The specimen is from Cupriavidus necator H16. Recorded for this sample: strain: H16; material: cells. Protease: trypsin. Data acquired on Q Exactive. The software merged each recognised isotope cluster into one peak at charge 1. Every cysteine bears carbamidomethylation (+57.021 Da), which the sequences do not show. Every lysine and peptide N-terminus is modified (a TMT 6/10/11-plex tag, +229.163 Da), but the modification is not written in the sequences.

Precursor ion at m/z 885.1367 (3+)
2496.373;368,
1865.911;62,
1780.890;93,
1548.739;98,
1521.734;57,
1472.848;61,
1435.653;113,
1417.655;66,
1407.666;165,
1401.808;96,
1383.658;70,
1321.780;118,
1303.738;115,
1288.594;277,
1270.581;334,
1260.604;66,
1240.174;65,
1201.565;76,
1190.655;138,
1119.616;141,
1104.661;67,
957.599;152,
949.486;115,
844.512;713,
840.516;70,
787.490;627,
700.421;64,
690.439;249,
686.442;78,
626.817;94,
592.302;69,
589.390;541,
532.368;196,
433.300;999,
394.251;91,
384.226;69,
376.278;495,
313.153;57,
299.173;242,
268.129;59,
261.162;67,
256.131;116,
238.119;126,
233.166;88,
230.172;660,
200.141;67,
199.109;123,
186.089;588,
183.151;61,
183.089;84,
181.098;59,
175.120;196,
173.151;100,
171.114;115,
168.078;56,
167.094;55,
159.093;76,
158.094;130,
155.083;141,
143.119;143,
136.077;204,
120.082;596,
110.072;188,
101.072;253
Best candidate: VAFESGEPHSMILWGPPGVGK (likely, 75%)
Measured neutral mass: 2652.388 Da
Peak annotations: [(110.072, "imm. H"), (120.082, "imm. F"), (159.093, "imm. W"), (230.172, "whole tag"), (376.278, "y1"), (433.300, "y2"), (532.368, "y3"), (589.390, "y4"), (592.302, "b9^2"), (626.817, "b10-18^2"), (686.442, "y5"), (840.516, "y7"), (949.486, "b7"), (1383.658, "b11-18")]